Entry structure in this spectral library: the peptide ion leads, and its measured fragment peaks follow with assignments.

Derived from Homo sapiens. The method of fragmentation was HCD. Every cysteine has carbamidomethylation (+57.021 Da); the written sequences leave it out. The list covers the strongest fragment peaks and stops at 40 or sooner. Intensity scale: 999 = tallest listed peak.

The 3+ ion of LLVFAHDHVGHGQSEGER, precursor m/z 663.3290
110.07;785 = imm(H)
113.11;132
114.11;303
117.11;430
120.08;365 = imm(F)
121.12;396
129.10;745
136.08;421
155.08;265
173.13;120
175.12;999 = y1
199.18;587 = a2
201.18;162
219.15;118
221.35;788
226.12;297
227.18;580 = b2
233.13;150
361.18;131 = y3
390.14;123
505.89;113
545.30;283 = b10 2+
565.30;262
596.77;118 = y11 2+
604.27;150
645.31;119
646.30;382
692.34;123
697.39;449
707.32;117
722.81;275 = y13 2+
758.32;140 = y14 2+
762.33;149 = y7
831.87;138 = y15 2+
832.37;275 = y15 2+ 13C
881.41;275 = y16 2+
898.47;283
956.41;452 = y9
1192.55;159 = y11
1195.46;294
Confidence: very high

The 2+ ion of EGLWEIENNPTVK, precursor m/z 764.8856
120.08;118
136.08;124
147.11;175 = y1
159.09;999 = imm(W)
169.13;122
175.12;116
187.07;428 = b2
187.09;119
197.13;101
233.10;380
254.15;103
261.09;124
300.15;268 = b3
316.13;328 = int. WE
429.21;110 = int. LWE
440.23;159
444.28;531 = y4
468.22;293 = b4-H2O
486.24;182 = b4
539.33;328
558.33;117
597.27;136 = b5-H2O
611.30;139
615.28;207 = b5
671.84;143
672.37;292 = y6
702.39;180
801.41;734 = y7
818.41;102
839.94;165
904.45;201
914.49;986 = y8
1025.52;190 = y9-H2O
1026.51;103 = y9-NH3
1043.54;819 = y9
1075.51;104
1123.06;121
1138.55;125
1146.54;212
1229.62;341 = y10
Confidence: very high

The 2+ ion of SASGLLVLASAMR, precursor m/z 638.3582
102.06;35
120.08;143
129.10;43
131.08;189 = a2
136.08;85
147.11;29
159.08;224 = b2
159.09;185
175.12;144 = y1
199.18;31
227.14;96
230.15;29
258.15;259 = int. SGL
285.12;253 = b4-H2O
303.13;140 = b4
353.18;36
370.21;100
371.19;30
371.23;46 = int. SGLL
388.22;209 = a5
398.20;301 = b5-H2O
416.21;170 = b5
464.23;245 = y4
475.25;30
501.31;29 = a6
511.29;129 = b6-H2O
529.30;72 = b6
535.27;391 = y5
540.24;30
588.33;76
610.36;29 = b7-H2O
642.33;37
648.35;806 = y6
717.37;95
747.42;999 = y7
860.50;926 = y8
973.57;83
1030.61;185 = y10
1117.65;159 = y11
1118.63;87
Confidence: very high

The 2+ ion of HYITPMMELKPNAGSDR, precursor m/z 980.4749
110.07;521 = imm(H)
120.08;28
129.10;58
136.08;127 = imm(Y)
138.07;43
175.12;237 = y1
228.11;67
249.16;74 = int. YI-CO
273.14;655 = a2
277.16;58 = int. YI
301.13;999 = b2
396.20;586 = b3-H2O
414.21;276 = b3
434.20;28 = y4
471.24;43
489.18;59 = int. PMME
497.25;279 = b4-H2O
515.26;181 = b4
602.27;57 = int. PMMEL
716.33;387 = y7
723.36;105
723.85;68
730.37;50
773.87;72 = y14 2+
831.41;48
844.43;126 = y8
846.41;28
916.49;691
957.51;109 = y9
971.48;97 = p-H2O 2+
1086.55;100 = y10
1217.60;90 = y11
1271.59;52
1348.62;53
1429.66;56
1445.69;770 = y13
1502.71;74
1546.74;297 = y14
1659.82;270 = y15
1822.88;55 = y16
Confidence: very high

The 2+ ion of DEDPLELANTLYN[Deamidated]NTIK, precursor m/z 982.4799
147.11;119 = y1
183.15;358 = int. PL-CO
211.14;330 = int. PL
215.10;134
245.08;131 = b2
328.19;328
340.19;690 = int. PLE
342.09;99 = b3-H2O
360.10;368 = b3
386.18;316
453.27;163 = int. PLEL
457.16;311 = b4
475.29;624 = y4
544.75;151
570.24;146 = b5
590.31;719 = y5
638.36;106
681.27;120 = b6-H2O
699.28;556 = b6
753.38;601 = y6
779.37;440
802.93;288 = y14 2+
812.37;413 = b7
866.46;330 = y7
904.91;102
967.50;416 = y8
973.41;98
1064.52;120 = y9-NH3
1081.55;999 = y9
1135.58;110 = y10-NH3
1139.04;245
1139.56;149
1152.60;911 = y10
1203.57;266
1252.59;102
1261.07;556
1265.67;709 = y11
1310.61;328
1394.72;604 = y12
1463.77;133
Confidence: high